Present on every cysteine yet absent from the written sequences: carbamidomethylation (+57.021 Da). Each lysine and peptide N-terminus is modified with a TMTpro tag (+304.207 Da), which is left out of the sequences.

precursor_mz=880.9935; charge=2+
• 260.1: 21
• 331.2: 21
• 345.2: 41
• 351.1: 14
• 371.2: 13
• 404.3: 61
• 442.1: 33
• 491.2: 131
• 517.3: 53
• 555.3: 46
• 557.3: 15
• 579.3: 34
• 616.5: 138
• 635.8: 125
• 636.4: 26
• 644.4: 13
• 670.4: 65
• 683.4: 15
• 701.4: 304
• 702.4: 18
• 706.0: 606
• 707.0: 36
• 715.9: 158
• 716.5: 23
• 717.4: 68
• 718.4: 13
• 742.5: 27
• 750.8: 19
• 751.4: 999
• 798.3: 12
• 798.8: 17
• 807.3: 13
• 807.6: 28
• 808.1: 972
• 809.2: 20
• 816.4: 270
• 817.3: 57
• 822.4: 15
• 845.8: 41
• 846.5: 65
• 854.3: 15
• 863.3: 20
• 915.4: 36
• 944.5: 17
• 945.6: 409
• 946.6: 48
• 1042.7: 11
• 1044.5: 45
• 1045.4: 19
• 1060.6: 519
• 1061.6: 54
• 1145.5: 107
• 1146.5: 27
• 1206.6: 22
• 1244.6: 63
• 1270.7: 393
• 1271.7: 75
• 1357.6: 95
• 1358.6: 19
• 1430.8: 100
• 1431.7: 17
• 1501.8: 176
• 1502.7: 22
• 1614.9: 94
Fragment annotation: y2 +LQ 260.1, y3 +A 331.2, y4 +C 491.2, y6 +PI 701.4, y7 +D 816.4, y8 +V 915.4, y9 +E 1044.5, y10 +T 1145.5, y11 +V 1244.6, y12 +I 1357.6, b1 +V 404.3, b2 +I 517.3, b3 +V 616.5, b4 +T 717.4, b5 +E 846.5, b6 +V 945.6, b7 +D 1060.6, b9 +PI 1270.7, b10 +C 1430.8, b11 +A 1501.8, b12 +L 1614.9, y7-H2O 798.3, y6 isotope 702.4, b4 isotope 718.4, y7 isotope 817.3, b6 isotope 946.6, y9 isotope 1045.4, b7 isotope 1061.6, y10 isotope 1146.5, b9 isotope 1271.7, y12 isotope 1358.6, b10 isotope 1431.7, b11 isotope 1502.7
Best match: VIVTEVDPICALQ - 99%
Modified residues: only the fixed ones | Elemental formula: C72[13C]7H134N16[15N]2O24S | Calculated monoisotopic mass: 1759.9715 Da | Error: +0.6 ppm | Bonds covered: 11 of 12

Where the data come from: Sampled organism(s): Streptomyces formicae. Conditions of this sample: material: whole-cell biomass; medium: SFM agar; time: 5 days growth. Digestion enzyme: trypsin. Spectra from Orbitrap Eclipse, fragmentation method CID. Low-resolution MS/MS; allow 0.5 m/z on fragment masses.